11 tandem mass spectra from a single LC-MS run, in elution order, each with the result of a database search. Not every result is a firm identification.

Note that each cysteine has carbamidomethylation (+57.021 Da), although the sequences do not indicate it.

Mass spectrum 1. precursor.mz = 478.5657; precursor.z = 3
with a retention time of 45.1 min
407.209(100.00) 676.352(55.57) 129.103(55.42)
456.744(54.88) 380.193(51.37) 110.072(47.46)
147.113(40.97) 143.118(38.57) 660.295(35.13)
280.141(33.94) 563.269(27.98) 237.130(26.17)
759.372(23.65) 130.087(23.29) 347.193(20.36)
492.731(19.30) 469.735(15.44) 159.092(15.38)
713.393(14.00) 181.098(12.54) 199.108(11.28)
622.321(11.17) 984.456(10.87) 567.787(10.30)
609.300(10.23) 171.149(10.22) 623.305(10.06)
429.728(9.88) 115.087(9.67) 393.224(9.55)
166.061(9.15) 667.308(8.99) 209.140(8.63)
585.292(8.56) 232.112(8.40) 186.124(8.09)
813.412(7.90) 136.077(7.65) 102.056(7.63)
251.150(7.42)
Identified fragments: y9 (984.456) | y9^2 (492.731) | y11^2 (585.292) | Imm-E (102.056) | Imm-Y (136.077) | Imm-W (159.092)
Sequence: TYGKPEGPGDAWR (possible)

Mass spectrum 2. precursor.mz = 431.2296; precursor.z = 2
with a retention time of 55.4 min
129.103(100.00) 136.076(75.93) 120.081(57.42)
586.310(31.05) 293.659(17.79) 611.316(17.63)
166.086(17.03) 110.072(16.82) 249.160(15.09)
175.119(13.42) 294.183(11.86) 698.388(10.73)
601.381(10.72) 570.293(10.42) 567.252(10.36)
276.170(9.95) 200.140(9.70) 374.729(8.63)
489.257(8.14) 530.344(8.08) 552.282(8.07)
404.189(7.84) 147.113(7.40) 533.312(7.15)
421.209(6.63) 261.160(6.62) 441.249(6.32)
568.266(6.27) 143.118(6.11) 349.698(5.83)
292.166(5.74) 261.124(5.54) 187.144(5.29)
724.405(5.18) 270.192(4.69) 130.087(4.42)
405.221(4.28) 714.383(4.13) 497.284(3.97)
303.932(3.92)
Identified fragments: none
Sequence: none found

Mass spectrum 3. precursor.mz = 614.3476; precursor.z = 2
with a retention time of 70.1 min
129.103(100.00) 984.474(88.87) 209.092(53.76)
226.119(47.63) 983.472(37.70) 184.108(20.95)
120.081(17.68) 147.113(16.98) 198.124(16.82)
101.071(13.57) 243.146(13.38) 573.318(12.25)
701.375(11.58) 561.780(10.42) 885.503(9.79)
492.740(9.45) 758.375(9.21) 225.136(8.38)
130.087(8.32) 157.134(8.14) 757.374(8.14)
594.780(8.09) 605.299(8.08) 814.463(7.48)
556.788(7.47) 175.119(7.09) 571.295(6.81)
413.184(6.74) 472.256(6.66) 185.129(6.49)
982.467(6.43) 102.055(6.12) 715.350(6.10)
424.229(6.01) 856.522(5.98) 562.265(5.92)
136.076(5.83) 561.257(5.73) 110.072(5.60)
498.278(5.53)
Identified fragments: y1 (175.119) | y5 (573.318) | y6 (701.375) | y7 (814.463) | y8 (885.503) | Imm-Q (101.071)
Sequence: LTQALQGPLMR (probable)
Intensity explained: 10%; Bonds covered: 5 of 10; From protein: Malonyl-CoA decarboxylase, mitochondrial (Mlycd, Q99J39)

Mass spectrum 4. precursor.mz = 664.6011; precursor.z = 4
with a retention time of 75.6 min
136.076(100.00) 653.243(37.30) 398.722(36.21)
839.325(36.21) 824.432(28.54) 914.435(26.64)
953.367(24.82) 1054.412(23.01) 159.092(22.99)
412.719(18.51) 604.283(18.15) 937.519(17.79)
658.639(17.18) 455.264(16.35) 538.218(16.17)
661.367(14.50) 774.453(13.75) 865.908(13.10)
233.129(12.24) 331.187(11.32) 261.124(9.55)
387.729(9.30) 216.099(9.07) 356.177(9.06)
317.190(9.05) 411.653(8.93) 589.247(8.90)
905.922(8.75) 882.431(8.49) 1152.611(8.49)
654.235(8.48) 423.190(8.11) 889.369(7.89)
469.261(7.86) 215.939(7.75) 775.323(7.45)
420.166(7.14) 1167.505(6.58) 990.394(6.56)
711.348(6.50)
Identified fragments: y5^2 (317.190) | y6^2 (398.722) | y7^2 (455.264) | Imm-Y (136.076)
Sequence: MGATIVLQM(ox)VCLVNAELYPTFIR (possible); or M(ox)GATIVLQMVCLVNAELYPTFIR (unlikely)
The fragments leave the site open.

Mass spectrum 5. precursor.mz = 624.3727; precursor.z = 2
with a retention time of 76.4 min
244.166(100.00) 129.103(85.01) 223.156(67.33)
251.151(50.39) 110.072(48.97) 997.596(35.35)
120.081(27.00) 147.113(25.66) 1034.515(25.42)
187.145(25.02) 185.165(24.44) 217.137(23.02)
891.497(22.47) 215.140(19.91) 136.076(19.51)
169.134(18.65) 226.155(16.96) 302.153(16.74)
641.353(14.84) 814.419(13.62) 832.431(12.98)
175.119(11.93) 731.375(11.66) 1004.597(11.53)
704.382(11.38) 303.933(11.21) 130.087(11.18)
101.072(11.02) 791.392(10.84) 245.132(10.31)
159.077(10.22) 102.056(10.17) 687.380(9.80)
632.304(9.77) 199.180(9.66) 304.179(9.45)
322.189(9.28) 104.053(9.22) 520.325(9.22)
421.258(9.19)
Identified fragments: y1 (147.113) | y2 (244.166) | y9 (997.596) | b2 (251.151) | b3 (322.189) | b4 (421.258) | b5 (520.325) | b8 (891.497) | y1-H2O (129.103) | y1-NH3 (130.087) | y2-H2O (226.155) | b3-H2O (304.179) | a2 (223.156) | Imm-E (102.056) | Imm-H (110.072)
Sequence: HIAVVLEEIPK (confident)
Intensity explained: 57%; Bonds covered: 7 of 10; From protein: Syntaxin-binding protein 3 (Stxbp3, Q60770)

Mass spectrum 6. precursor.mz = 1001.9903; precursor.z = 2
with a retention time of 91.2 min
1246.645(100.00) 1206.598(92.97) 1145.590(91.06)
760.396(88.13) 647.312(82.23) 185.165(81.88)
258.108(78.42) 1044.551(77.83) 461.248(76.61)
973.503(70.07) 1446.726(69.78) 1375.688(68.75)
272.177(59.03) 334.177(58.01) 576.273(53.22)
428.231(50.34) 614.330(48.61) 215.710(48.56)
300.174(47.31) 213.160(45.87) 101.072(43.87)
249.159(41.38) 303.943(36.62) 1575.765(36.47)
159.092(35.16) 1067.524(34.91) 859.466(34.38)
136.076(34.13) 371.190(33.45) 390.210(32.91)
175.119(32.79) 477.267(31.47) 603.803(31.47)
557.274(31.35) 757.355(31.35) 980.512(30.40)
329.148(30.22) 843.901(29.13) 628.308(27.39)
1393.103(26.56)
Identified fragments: y1 (175.119) | y3 (390.210) | y4 (461.248) | y5 (576.273) | y6 (647.312) | y7 (760.396) | y8 (859.466) | y9 (973.503) | y10 (1044.551) | y11 (1145.590) | y12 (1246.645) | y13 (1375.688) | y14 (1446.726) | y15 (1575.765) | b2 (300.174) | b3 (428.231) | b4 (557.274) | b5 (628.308) | b6 (757.355) | y16-NH3^2 (843.901) | a2 (272.177) | int(VL-CO) (185.165) | int(VL) (213.160) | int(QE) (258.108) | int(QEA) (329.148) | Imm-Q (101.072) | Imm-W (159.092)
Sequence: WLQEAETTANVLADASQR (probable)
Intensity explained: 73%; Bonds covered: 15 of 17; From protein: Utrophin (Utrn, E9Q6R7)

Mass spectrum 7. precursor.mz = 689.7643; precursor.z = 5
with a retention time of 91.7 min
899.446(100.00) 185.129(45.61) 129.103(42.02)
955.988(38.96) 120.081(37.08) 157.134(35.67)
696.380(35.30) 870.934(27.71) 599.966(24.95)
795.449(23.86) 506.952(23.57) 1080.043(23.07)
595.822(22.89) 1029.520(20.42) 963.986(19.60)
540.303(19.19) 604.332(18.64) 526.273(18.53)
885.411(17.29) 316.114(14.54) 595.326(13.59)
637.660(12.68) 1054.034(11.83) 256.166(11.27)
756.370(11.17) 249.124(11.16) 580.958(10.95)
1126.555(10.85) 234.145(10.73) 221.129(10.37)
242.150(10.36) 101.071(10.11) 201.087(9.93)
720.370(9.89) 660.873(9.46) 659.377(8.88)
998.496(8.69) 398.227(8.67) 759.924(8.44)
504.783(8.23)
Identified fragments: y4 (526.273) | y6 (696.380) | y7 (795.449) | y7^2 (398.227) | y9^2 (504.783) | y10^2 (540.303) | y11^2 (604.332) | y12^2 (660.873) | y14^2 (759.924) | y14^3 (506.952) | b2 (242.150) | b6 (756.370) | b7 (885.411) | b8 (998.496) | b9 (1126.555) | b16^2 (963.986) | y11-H2O^2 (595.326) | y11-NH3^2 (595.822) | b18-H2O^2 (1054.034) | int(VVG) (256.166) | Imm-Q (101.071) | Imm-F (120.081)
Sequence: LQDHYVELQVFKAPEEPTIQANVVGIHVDR (probable)
Intensity explained: 44%; Bonds covered: 13 of 29; From protein: Cell surface glycoprotein MUC18 (Mcam, Q8R2Y2)

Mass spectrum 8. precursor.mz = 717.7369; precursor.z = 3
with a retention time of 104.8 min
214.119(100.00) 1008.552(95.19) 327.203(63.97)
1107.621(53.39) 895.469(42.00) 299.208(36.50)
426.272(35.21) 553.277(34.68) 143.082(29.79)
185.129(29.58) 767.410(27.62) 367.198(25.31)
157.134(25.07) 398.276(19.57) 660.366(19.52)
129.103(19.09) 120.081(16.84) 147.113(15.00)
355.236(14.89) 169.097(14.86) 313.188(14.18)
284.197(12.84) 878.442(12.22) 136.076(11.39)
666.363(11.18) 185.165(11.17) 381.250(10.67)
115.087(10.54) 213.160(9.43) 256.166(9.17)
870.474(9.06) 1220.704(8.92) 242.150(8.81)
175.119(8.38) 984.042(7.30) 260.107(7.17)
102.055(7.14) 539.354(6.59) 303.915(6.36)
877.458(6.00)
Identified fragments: y1 (147.113) | y15^2 (870.474) | y17^2 (984.042) | b2 (185.129) | b3 (284.197) | y1-H2O (129.103) | a2 (157.134) | Imm-F (120.081)
Sequence: ALVQTQDHLQLFLQQLAGK (possible)
Another precursor seems to contribute: AAALVLQTIWGYK, 2+, precursor 717.41. Ions: b2 (143.082) | b3 (214.119) | b4 (327.203) | y3 (367.198) | b5 (426.272) | b6 (539.354) | y4 (553.277) | y5 (666.363) | y6 (767.410) | y7 (895.469) | y8 (1008.552) | y9 (1107.621) | y10 (1220.704)

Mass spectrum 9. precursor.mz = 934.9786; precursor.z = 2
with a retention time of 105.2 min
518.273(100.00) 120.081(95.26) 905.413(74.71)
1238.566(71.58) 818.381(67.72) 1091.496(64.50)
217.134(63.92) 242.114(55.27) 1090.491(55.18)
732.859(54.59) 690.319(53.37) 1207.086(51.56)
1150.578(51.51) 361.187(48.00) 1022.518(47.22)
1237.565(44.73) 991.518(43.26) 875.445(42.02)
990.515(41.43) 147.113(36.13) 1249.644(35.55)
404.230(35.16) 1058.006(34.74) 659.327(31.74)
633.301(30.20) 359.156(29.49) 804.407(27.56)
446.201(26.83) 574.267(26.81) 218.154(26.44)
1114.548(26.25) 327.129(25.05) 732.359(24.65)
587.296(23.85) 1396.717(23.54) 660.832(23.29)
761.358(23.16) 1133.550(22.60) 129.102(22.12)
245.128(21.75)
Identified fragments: none
Sequence: no reliable match
Some peaks fit a peptide that may have been co-isolated: ITGEAFVQFASQELAEK, 2+, precursor 934.48. Ions: y1 (147.113) | y7 (804.407) | y8 (875.445) | y9 (1022.518) | y10 (1150.578) | y11 (1249.644) | y12 (1396.717)

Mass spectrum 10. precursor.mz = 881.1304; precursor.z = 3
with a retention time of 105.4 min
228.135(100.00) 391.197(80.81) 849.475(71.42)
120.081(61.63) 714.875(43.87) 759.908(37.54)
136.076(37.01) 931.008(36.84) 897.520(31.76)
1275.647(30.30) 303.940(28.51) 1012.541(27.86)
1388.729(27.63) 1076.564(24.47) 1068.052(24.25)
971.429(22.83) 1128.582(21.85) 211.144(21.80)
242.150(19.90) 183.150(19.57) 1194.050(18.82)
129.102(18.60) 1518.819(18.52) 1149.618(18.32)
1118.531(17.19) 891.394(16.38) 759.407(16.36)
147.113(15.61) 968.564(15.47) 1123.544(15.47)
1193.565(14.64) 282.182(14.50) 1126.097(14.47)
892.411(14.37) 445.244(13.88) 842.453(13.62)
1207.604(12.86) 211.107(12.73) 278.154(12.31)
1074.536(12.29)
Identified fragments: y1 (147.113) | y8 (897.520) | y9 (968.564) | y10 (1128.582) | y11 (1275.647) | y12 (1388.729) | y15^2 (849.475) | y16^2 (931.008) | y17^2 (1012.541) | y18^2 (1076.564) | y19^2 (1126.097) | b2 (228.135) | b3 (391.197) | y1-H2O (129.102) | y18-NH3^2 (1068.052) | b2-NH3 (211.107) | int(PI-CO) (183.150) | int(PI) (211.144) | int(PAL) (282.182) | Imm-F (120.081) | Imm-Y (136.076)
Sequence: LNYVQYYPIVIFCAPESRPALK (confident)
Intensity explained: 66%; Bonds covered: 12 of 21; From protein: Tight junction protein ZO-3 (Tjp3, Q9QXY1)

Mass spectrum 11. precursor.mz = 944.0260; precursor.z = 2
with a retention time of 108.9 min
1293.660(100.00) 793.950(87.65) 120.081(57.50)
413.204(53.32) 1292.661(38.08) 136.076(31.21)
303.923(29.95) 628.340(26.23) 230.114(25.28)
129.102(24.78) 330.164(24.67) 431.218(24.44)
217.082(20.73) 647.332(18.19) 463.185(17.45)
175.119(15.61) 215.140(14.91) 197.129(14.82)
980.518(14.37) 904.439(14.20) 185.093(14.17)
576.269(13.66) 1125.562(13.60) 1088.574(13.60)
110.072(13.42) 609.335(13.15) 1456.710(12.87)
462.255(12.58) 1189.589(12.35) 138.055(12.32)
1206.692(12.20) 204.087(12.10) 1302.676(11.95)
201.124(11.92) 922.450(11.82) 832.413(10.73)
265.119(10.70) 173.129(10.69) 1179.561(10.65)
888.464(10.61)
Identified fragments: y5 (609.335) | y9 (980.518) | y11 (1206.692) | y15^2 (793.950) | b2 (230.114) | y1-H2O (129.102) | y2-NH3 (201.124) | Imm-F (120.081)
Sequence: TQAPPSVILGVTNPFFAK (probable)
Intensity explained: 27%; Bonds covered: 5 of 17; From protein: Protein DENND6A (Dennd6a, Q8BH65)

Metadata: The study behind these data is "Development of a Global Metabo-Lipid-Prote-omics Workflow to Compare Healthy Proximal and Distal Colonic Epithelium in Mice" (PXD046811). The sample was taken from Mus musculus. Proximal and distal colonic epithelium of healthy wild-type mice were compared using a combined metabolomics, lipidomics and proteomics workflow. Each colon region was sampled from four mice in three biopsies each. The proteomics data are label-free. Sample details: genotype: wild type; health: healthy. The protein sample was treated with trypsin for digestion. Spectra were acquired by HCD fragmentation; the instrument was Q Exactive HF-X.